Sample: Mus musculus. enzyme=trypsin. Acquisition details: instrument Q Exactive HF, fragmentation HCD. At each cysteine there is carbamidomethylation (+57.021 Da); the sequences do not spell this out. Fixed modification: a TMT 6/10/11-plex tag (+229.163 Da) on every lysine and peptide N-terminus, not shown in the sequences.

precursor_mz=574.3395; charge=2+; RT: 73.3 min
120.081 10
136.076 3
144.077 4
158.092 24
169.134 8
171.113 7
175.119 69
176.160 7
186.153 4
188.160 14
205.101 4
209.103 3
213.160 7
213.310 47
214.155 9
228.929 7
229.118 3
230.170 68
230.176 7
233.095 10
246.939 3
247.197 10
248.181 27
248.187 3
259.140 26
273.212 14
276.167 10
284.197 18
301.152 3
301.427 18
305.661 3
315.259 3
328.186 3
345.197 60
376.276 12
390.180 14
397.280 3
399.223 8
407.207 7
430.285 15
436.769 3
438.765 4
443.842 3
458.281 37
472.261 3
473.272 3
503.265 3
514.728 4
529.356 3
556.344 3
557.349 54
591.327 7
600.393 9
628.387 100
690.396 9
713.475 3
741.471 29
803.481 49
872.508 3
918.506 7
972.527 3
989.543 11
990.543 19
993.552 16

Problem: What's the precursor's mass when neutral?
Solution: Take the m/z, subtract 1.00728, multiply what remains by 2, and you get 1146.664 Da.

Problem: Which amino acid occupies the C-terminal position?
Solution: Arginine, symbol R.

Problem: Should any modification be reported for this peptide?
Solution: Negative.

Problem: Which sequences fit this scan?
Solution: DIVALMTR
Reliability: 0.99

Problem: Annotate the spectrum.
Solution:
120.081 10 ?
136.076 3 ?
144.077 4 ?
158.092 24 y(1)-NH3
169.134 8 ?
171.113 7 internal-VA
175.119 69 y(1)
176.160 7 ?
186.153 4 ?
188.160 14 ?
205.101 4 internal-MT-CO
209.103 3 ?
213.160 7 internal-IV
213.310 47 ?
214.155 9 ?
228.929 7 ?
229.118 3 ?
230.170 68 cleaved tag
230.176 7 ?
233.095 10 internal-MT
246.939 3 ?
247.197 10 ?
248.181 27 ?
248.187 3 ?
259.140 26 y(2)-NH3
273.212 14 ?
276.167 10 y(2)
284.197 18 internal-IVA
301.152 3 ?
301.427 18 ?
305.661 3 ?
315.259 3 ?
328.186 3 ?
345.197 60 b(1)
376.276 12 ?
390.180 14 y(3)-NH3
397.280 3 internal-IVAL
399.223 8 ?
407.207 7 y(3)
430.285 15 a(2)
436.769 3 ?
438.765 4 ?
443.842 3 ?
458.281 37 b(2)
472.261 3 ?
473.272 3 ?
503.265 3 y(4)-NH3
514.728 4 ?
529.356 3 a(3)
556.344 3 ?
557.349 54 b(3)
591.327 7 y(5)
600.393 9 a(4)
628.387 100 b(4)
690.396 9 y(6)
713.475 3 a(5)
741.471 29 b(5)
803.481 49 y(7)
872.508 3 b(6)
918.506 7 ?
972.527 3 ?
989.543 11 ?
990.543 19 ?
993.552 16 ?

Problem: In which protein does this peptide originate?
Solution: DNA topoisomerase 2-beta (Top2b, Q64511), residues 243 to 250.

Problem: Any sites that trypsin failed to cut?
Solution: The peptide contains none.

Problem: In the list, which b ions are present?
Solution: b1, b2, b3, b4, b5 and b6.